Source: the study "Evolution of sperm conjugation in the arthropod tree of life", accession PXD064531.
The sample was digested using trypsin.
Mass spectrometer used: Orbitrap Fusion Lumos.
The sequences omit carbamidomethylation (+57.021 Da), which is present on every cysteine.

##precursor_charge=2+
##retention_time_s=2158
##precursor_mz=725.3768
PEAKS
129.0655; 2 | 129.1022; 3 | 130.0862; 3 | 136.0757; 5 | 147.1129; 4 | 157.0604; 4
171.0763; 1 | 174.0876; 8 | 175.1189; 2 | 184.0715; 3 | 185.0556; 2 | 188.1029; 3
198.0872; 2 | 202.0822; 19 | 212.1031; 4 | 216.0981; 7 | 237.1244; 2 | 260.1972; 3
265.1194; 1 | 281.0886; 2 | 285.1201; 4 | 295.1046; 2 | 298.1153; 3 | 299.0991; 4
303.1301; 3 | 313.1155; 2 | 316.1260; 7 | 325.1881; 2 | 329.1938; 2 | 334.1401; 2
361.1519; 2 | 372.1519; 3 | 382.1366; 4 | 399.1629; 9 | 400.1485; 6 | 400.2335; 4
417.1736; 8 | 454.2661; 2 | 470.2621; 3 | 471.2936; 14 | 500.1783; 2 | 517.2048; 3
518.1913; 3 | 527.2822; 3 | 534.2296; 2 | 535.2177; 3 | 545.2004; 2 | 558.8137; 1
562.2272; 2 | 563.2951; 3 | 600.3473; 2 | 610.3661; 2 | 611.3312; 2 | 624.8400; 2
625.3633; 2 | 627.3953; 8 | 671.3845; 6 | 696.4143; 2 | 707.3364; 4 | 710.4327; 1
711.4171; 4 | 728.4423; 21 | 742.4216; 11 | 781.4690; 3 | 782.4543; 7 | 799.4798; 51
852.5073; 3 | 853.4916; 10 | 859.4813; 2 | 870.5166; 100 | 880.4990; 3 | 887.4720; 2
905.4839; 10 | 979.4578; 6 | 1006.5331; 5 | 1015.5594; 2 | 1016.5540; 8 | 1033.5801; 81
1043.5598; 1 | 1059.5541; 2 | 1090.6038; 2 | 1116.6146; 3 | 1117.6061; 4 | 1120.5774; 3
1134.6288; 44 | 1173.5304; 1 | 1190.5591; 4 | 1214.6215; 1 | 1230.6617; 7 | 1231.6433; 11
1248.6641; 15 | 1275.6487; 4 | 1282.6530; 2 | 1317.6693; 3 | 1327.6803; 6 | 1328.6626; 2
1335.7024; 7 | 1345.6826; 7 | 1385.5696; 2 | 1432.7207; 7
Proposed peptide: NSNTYAATRPNLK, confident
Modifications: none
Elemental formula: C61H100N20O21
Calculated mass: 1448.7372 Da
Error: +1.3 ppm
Intensity explained: 79%
Protein match: CoA-binding domain-containing protein (g.8941, A0A1B6EQS4)
Position in protein: 21-33
Neutral mass: 1448.739 Da
Peaks accounted for: 147.1129 -> y1 | 260.1972 -> y2 | 471.2936 -> y4 | 627.3953 -> y5 | 728.4423 -> y6 | 799.4798 -> y7 | 870.5166 -> y8 | 1033.5801 -> y9 | 1134.6288 -> y10 | 1248.6641 -> y11 | 624.8400 -> y11 2+ | 1335.7024 -> y12 | 202.0822 -> b2 | 316.1260 -> b3 | 417.1736 -> b4 | 979.4578 -> b9 | 1190.5591 -> b11 | 129.1022 -> y1-H2O | 130.0862 -> y1-NH3 | 454.2661 -> y4-NH3 | 610.3661 -> y5-NH3 | 710.4327 -> y6-H2O | 711.4171 -> y6-NH3 | 781.4690 -> y7-H2O | 782.4543 -> y7-NH3 | 852.5073 -> y8-H2O | 853.4916 -> y8-NH3 | 1016.5540 -> y9-NH3 | 1116.6146 -> y10-H2O | 1117.6061 -> y10-NH3 | 558.8137 -> y10-H2O 2+ | 1230.6617 -> y11-H2O | 1231.6433 -> y11-NH3 | 184.0715 -> b2-H2O | 185.0556 -> b2-NH3 | 298.1153 -> b3-H2O | 299.0991 -> b3-NH3 | 399.1629 -> b4-H2O | 400.1485 -> b4-NH3 | 562.2272 -> b5-H2O | 1173.5304 -> b11-NH3 | 174.0876 -> a2 | 188.1029 -> internal-NT-CO | 198.0872 -> internal-NT-H2O | 212.1031 -> internal-PN | 216.0981 -> internal-NT | 237.1244 -> internal-TY-CO | 265.1194 -> internal-TY | 285.1201 -> internal-SNT-H2O | 303.1301 -> internal-SNT | 325.1881 -> internal-PNL | 329.1938 -> internal-ATR | 400.2335 -> internal-AATR | 136.0757 -> imm. Y